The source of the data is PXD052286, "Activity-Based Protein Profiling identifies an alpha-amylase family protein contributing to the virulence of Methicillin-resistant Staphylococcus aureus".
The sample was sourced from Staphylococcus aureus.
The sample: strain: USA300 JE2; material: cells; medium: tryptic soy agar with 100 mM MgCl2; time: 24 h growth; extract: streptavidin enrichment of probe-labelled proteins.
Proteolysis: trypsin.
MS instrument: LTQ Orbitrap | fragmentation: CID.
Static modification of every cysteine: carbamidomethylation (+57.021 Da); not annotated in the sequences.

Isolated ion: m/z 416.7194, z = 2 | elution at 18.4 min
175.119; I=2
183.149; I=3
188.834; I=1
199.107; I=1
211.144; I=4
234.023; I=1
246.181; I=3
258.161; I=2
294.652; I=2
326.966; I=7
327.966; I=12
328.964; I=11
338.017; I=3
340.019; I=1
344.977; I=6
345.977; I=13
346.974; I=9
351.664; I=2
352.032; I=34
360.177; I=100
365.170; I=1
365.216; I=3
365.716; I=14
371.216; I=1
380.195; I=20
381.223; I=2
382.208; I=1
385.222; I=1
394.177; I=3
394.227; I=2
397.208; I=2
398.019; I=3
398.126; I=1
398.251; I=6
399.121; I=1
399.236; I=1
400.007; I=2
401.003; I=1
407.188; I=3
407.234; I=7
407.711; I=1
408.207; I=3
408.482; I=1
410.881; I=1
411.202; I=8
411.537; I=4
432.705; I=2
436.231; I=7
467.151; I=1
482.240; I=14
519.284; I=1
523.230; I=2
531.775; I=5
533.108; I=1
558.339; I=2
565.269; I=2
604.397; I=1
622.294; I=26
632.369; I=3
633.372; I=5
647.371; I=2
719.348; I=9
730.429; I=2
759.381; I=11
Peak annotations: y1 (175.119), y3 (436.231), y4 (565.269), y5 (622.294), y6 (719.348), y6++ (360.177), b2 (211.144), b4 (397.208), y6-NH3++ (351.664), a2 (183.149), precursor-H2O++ (407.711), precursor-NH3++ (408.207)
Ranked matches:
- LPGEFNR | high, 95%
Formula: C37H57N11O11
Calculated mass: 831.4239 Da
Error: +0.4 ppm
Backbone bonds with an ion: 5 of 6
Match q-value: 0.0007
Order not fixed by the main ion series: F5-N6